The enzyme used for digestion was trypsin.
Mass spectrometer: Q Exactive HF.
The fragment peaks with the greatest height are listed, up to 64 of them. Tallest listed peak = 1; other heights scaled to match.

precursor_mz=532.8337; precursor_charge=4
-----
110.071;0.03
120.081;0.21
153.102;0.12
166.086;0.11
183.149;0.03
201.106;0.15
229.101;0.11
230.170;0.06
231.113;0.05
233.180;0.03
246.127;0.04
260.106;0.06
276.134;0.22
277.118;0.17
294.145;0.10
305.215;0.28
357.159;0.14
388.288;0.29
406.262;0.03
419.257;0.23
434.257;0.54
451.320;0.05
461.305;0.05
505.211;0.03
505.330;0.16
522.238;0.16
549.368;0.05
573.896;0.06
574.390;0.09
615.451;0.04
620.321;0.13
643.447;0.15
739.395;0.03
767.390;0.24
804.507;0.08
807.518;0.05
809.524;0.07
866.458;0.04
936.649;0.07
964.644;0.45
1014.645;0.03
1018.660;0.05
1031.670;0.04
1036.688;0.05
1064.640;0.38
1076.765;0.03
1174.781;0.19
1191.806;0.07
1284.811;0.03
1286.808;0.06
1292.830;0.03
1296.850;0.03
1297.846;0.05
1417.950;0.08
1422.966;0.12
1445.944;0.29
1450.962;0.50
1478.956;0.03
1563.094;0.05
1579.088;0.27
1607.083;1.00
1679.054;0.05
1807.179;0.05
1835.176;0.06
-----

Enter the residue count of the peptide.
Peptide length = 10 residues.

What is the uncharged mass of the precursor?
In daltons, 2127.306, from (m/z − 1.00728) × 4.

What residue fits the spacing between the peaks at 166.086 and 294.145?
Observed 128.059, residue mass 128.059, matched to glutamine (Q).

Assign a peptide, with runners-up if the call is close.
(+304.21)-NLK(+304.21)PIK(+304.21)PMQF, probability 99%

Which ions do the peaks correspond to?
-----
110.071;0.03 none
120.081;0.21 Imm-F
153.102;0.12 none
166.086;0.11 y(1)
183.149;0.03 none
201.106;0.15 none
229.101;0.11 none
230.170;0.06 none
231.113;0.05 none
233.180;0.03 none
246.127;0.04 none
260.106;0.06 none
276.134;0.22 y(2)-18
277.118;0.17 y(2)-17
294.145;0.10 y(2)
305.215;0.28 intact tag
357.159;0.14 int PMQ
388.288;0.29 none
406.262;0.03 none
419.257;0.23 b(1)
434.257;0.54 none
451.320;0.05 none
461.305;0.05 none
505.211;0.03 y(4)-17
505.330;0.16 none
522.238;0.16 y(4)
549.368;0.05 none
573.896;0.06 none
574.390;0.09 none
615.451;0.04 none
620.321;0.13 none
643.447;0.15 int LK(+304.21)P
739.395;0.03 none
767.390;0.24 none
804.507;0.08 none
807.518;0.05 none
809.524;0.07 none
866.458;0.04 none
936.649;0.07 a(3)
964.644;0.45 b(3)
1014.645;0.03 none
1018.660;0.05 none
1031.670;0.04 none
1036.688;0.05 none
1064.640;0.38 none
1076.765;0.03 none
1174.781;0.19 b(5)
1191.806;0.07 none
1284.811;0.03 none
1286.808;0.06 none
1292.830;0.03 none
1296.850;0.03 none
1297.846;0.05 none
1417.950;0.08 none
1422.966;0.12 none
1445.944;0.29 none
1450.962;0.50 none
1478.956;0.03 none
1563.094;0.05 none
1579.088;0.27 a(6)
1607.083;1.00 b(6)
1679.054;0.05 none
1807.179;0.05 a(8)
1835.176;0.06 b(8)
-----